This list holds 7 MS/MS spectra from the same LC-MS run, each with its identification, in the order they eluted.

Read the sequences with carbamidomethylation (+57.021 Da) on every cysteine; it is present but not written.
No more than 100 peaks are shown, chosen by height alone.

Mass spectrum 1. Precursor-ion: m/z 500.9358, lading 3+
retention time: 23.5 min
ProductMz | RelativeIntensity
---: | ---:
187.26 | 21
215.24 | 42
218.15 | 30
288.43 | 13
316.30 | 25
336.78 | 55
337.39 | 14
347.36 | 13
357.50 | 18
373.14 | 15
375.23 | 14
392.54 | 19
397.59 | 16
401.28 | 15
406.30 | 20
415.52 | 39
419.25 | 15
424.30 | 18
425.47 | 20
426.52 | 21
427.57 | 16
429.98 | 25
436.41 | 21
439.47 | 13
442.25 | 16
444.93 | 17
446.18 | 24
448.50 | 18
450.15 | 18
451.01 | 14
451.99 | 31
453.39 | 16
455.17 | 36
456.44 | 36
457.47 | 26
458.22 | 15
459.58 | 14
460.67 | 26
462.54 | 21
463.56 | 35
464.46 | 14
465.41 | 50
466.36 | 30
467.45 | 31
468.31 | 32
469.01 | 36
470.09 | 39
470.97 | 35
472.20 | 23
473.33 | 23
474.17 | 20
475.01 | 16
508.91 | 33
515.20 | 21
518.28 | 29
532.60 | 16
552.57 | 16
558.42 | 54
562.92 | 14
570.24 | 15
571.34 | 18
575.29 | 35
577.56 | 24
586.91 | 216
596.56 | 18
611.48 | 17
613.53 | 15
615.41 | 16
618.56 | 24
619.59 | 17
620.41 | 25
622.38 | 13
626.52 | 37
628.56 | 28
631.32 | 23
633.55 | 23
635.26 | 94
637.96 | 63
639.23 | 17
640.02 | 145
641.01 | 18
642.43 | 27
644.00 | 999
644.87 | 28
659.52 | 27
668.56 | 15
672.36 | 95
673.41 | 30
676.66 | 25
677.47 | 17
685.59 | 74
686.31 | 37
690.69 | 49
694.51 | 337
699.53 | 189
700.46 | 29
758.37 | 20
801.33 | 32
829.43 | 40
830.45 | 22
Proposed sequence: LTNGVSKEPEVEAK
How sure: 99%
Interpreted peaks:
ion	m/z
b2	215.24
y2	218.15
y4	446.18
y5	575.29
y11(2+)	586.91
y12-18(2+) or y12-17(2+)	635.26
y12(2+)	644.00
y6	672.36
y6 M+1	673.41
y13(2+)	694.51
y7	801.33
b8	829.43
b8 M+1	830.45

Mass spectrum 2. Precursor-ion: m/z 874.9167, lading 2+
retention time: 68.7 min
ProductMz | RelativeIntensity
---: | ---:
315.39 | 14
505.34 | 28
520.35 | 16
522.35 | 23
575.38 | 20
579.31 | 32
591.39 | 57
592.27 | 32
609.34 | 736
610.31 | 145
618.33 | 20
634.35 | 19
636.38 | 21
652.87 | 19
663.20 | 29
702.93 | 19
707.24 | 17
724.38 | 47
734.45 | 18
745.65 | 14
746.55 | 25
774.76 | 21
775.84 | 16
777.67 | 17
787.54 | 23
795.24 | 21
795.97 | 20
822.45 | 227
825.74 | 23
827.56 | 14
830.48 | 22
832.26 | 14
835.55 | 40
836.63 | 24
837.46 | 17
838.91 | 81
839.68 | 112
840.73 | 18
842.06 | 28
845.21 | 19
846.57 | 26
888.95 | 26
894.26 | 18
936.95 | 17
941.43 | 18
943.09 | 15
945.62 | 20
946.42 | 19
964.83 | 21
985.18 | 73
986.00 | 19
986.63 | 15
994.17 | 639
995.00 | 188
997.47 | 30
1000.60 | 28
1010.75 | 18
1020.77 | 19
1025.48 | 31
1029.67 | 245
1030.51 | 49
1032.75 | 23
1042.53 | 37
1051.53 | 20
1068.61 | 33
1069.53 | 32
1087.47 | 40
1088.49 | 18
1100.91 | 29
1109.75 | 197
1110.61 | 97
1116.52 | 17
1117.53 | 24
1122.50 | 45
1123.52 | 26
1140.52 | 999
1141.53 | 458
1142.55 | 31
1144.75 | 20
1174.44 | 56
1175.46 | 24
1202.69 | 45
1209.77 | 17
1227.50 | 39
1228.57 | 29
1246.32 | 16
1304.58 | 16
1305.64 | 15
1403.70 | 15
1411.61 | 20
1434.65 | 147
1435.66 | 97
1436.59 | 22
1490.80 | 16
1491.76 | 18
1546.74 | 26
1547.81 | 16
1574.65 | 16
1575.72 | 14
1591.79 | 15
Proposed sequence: ASRPYSSYLDSPSYR
How sure: 99%
Interpreted peaks:
ion	m/z
y4	522.35
b5	575.38
y5	609.34
y5 M+1	610.31
y6	724.38
y13(2+)	795.97
y14(2+)	839.68
a9	997.47
y8	1000.60
b9	1025.48
y9	1087.47
y9 M+1	1088.49
b10-18	1122.50
b10	1140.52
b10 M+1	1141.53
y10	1174.44
y10 M+1	1175.46
b11	1227.50
b11 M+1	1228.57
b13	1411.61
y12	1434.65
y12 M+1	1435.66
a14	1546.74

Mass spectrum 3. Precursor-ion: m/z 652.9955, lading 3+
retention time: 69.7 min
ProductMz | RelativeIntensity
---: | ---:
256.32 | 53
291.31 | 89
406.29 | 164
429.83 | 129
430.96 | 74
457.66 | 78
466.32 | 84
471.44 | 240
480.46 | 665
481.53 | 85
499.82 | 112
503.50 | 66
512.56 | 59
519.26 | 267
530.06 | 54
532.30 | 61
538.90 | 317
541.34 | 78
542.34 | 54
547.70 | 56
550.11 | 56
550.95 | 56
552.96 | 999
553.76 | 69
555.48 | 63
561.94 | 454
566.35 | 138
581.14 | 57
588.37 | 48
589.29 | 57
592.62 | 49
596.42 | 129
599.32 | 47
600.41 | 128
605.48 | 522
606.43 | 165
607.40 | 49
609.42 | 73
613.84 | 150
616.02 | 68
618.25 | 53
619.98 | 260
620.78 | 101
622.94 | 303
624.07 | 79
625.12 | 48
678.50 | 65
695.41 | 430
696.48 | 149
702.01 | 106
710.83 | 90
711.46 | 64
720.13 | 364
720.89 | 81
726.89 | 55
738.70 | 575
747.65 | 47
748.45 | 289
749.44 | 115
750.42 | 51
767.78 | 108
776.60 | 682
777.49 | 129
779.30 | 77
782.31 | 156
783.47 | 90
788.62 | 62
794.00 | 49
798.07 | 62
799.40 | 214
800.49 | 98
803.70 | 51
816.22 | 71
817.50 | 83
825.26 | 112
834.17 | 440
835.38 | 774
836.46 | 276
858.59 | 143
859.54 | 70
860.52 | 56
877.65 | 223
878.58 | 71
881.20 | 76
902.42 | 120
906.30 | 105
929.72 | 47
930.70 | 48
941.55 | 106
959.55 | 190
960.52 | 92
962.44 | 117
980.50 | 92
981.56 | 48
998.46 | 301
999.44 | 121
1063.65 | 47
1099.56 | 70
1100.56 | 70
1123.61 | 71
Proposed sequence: RVPGGVEYTYSTQLDSGK
How sure: 99%
Interpreted peaks:
ion	m/z
b2	256.32
y3	291.31
y4	406.29
b8(2+)	429.83
b9-18(2+)	471.44
b9(2+)	480.46
y9(2+)	499.82
y5	519.26
b10-18(2+)	552.96
b10(2+)	561.94
b6	566.35
b11-18(2+)	596.42
b11(2+)	605.48
y11-18(2+)	622.94
b7	695.41
b13-18(2+)	710.83
b13(2+)	720.13
y7	748.45
y7 M+1	749.44
b14(2+)	776.60
b15(2+)	834.17
y8	835.38
y8 M+1	836.46
b8	858.59
b8 M+1	859.54
b16(2+)	877.65
b17(2+)	906.30
b9-18	941.55
b9	959.55
b9 M+1	960.52
y9-18	980.50
y9-18 M+1	981.56
y9	998.46
y9 M+1	999.44
y10	1099.56

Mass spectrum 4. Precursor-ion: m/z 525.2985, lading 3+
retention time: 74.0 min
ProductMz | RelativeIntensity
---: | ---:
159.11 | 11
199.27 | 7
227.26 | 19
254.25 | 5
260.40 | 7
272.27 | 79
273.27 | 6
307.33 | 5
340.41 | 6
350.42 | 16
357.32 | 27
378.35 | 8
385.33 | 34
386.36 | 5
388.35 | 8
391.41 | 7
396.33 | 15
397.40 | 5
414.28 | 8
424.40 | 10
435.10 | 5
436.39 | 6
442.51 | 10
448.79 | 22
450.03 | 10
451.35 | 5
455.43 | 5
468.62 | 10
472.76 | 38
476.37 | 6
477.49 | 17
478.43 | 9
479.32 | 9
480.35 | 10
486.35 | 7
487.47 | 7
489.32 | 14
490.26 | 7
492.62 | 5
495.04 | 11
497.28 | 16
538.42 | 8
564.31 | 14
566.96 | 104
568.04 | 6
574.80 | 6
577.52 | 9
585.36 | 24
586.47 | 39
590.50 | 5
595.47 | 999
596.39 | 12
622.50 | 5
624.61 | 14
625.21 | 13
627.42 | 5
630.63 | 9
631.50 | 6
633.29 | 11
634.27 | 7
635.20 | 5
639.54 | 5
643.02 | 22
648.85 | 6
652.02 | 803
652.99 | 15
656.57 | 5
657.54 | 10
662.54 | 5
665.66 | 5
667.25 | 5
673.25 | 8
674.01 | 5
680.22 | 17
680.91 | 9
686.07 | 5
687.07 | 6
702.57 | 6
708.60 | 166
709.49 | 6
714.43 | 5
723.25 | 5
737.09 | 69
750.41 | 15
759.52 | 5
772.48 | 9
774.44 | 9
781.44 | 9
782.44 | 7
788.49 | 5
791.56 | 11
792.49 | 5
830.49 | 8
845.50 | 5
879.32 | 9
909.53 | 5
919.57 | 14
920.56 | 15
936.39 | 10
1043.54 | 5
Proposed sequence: TGLIGGSGTAEIELKK
How sure: 90%
Interpreted peaks:
ion	m/z
b3	272.27
a4	357.32
b4	385.33
b4 M+1	386.36
y11(2+)	566.96
b7	586.47
y12(2+)	595.47
y13-18(2+)	643.02
y13(2+)	652.02
y14(2+)	708.60
y15(2+)	737.09

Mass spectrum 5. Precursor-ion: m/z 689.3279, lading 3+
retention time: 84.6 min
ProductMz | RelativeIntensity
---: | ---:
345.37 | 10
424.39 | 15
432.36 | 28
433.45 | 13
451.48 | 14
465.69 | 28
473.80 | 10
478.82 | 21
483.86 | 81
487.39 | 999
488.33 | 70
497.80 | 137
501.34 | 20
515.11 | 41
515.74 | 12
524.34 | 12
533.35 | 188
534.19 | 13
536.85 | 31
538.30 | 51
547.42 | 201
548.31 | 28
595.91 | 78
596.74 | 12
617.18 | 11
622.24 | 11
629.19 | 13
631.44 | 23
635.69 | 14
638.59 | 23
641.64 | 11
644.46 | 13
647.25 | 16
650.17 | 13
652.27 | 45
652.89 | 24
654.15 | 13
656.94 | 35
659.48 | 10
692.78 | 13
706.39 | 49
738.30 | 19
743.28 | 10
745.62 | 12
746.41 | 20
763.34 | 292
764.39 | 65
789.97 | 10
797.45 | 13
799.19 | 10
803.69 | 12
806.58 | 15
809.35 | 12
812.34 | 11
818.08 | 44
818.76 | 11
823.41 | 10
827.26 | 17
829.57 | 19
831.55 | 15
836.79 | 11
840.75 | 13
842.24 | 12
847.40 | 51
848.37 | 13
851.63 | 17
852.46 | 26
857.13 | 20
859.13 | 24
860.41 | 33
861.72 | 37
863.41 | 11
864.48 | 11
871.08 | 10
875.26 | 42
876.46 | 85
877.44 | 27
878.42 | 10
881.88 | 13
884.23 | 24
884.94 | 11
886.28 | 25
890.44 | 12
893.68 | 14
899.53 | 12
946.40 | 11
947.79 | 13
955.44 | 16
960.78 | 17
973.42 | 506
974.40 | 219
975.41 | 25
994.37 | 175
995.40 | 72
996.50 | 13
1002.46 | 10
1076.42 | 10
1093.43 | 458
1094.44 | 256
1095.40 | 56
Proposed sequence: M[+15.9949]AELRDDFVPLGNCSPTK
How sure: 99%
Interpreted peaks:
ion	m/z
y4	432.36
y9(2+)	487.39
b8(2+)	497.80
y10(2+)	536.85
b9(2+)	547.42
b10(2+)	595.91
b11(2+)	652.27
y6	706.39
y7	763.34
y7 M+1	764.39
b14(2+)	818.08
b7	847.40
b7 M+1	848.37
y8	876.46
y8 M+1	877.44
y9	973.42
y9 M+1	974.40
b8	994.37
b8 M+1	995.40
b9	1093.43
b9 M+1	1094.44

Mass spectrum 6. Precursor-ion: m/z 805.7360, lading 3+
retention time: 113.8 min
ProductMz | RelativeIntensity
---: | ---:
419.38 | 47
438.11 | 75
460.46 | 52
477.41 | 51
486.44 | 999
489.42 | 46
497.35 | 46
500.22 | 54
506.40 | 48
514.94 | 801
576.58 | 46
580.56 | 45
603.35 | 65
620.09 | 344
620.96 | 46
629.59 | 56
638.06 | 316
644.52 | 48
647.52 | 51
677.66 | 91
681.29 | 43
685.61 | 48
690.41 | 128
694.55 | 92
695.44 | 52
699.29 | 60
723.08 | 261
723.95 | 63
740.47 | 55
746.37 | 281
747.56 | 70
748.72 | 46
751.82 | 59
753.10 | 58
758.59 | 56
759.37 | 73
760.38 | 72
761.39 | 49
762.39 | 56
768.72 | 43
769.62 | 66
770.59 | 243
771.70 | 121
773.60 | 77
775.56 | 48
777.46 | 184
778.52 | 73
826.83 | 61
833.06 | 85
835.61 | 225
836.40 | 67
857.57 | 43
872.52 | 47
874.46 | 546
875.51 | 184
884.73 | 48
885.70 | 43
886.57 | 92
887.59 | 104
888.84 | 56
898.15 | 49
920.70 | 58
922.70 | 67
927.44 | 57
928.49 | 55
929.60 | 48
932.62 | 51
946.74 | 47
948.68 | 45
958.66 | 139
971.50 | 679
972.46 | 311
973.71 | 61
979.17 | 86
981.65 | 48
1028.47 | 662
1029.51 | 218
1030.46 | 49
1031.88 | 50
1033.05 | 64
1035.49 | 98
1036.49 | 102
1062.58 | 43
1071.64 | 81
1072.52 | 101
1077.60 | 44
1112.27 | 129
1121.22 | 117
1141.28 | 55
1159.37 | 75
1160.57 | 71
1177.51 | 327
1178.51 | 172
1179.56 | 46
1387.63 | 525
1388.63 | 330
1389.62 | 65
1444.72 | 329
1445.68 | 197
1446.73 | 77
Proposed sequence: APALFFVSDNDPIGPPSSNQSVR
How sure: 99%
Interpreted peaks:
ion	m/z
y9(2+)	486.44
y4	489.42
b5	500.22
y10(2+)	514.94
y5	603.35
y12(2+)	620.09
b12(2+)	638.06
y13(2+)	677.66
y6	690.41
b13(2+)	694.55
b14(2+)	723.08
b7	746.37
b7 M+1	747.56
y7-18	759.37
y7	777.46
y7 M+1	778.52
y16(2+)	835.61
y8	874.46
y8 M+1	875.51
y18(2+)	958.66
y9	971.50
y9 M+1	972.46
y10	1028.47
y10 M+1	1029.51
b10	1062.58
b21(2+)	1071.64
b22-18(2+)	1112.27
b22(2+)	1121.22
b11	1177.51
b11 M+1	1178.51
b13	1387.63
b13 M+1	1388.63
b14	1444.72
b14 M+1	1445.68

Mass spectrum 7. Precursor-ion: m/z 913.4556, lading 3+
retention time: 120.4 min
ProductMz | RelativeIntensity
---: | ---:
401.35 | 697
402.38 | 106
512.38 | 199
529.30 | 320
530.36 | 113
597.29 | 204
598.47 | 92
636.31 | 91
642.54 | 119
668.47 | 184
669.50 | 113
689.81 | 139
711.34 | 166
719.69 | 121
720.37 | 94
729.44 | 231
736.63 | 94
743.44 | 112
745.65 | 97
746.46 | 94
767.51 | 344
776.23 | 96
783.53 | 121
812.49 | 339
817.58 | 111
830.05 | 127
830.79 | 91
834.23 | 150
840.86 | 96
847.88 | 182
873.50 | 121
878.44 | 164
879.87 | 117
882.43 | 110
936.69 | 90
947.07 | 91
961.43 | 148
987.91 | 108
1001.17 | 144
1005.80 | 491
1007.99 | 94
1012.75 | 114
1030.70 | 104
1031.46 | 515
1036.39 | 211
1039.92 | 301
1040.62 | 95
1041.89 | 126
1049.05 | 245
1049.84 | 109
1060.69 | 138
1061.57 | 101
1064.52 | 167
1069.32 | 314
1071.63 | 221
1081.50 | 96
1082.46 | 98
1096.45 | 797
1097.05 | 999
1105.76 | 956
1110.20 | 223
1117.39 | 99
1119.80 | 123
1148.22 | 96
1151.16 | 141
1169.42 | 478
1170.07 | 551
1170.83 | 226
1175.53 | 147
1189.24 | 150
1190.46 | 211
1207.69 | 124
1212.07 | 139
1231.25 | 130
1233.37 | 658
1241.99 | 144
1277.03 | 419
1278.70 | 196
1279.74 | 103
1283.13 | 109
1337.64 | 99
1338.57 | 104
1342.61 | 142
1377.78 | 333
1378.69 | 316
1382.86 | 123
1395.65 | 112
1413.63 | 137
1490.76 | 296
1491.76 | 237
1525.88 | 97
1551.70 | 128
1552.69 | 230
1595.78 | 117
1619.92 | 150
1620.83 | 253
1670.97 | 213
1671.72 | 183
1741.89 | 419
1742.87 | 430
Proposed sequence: APESLVAPLGDEVVLECETSLQPER
How sure: 99%
Interpreted peaks:
ion	m/z
y3	401.35
y3 M+1	402.38
y4	529.30
y4 M+1	530.36
b6	597.29
b6 M+1	598.47
y5	642.54
b7	668.47
y6	729.44
b9	878.44
b19(2+)	1005.80
y18(2+)	1036.39
b20(2+)	1049.05
y19(2+)	1071.63
b21(2+)	1105.76
b22(2+)	1170.07
b13	1278.70
b13 M+1	1279.74
b14	1377.78
b14 M+1	1378.69
b15	1490.76
b15 M+1	1491.76
b16	1619.92

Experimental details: The sample analysed here came from Drosophila melanogaster. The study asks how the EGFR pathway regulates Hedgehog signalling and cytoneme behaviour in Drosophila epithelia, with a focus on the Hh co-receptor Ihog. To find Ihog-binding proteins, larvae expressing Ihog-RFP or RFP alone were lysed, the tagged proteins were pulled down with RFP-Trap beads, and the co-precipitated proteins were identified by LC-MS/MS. The sample: material: whole larvae; genotype: act-Gal4, Gal80ts > UAS-Ihog-RFP; treatment: RFP-Trap pull-down of Ihog-RFP; time: 18 h transgene expression; extract: RFP-Trap immunoprecipitate. Protein digestion was performed with trypsin. Fragment spectra were generated by CID and measured on LTQ Orbitrap Velos. Fragment masses are of low resolution, good to about 0.5 m/z.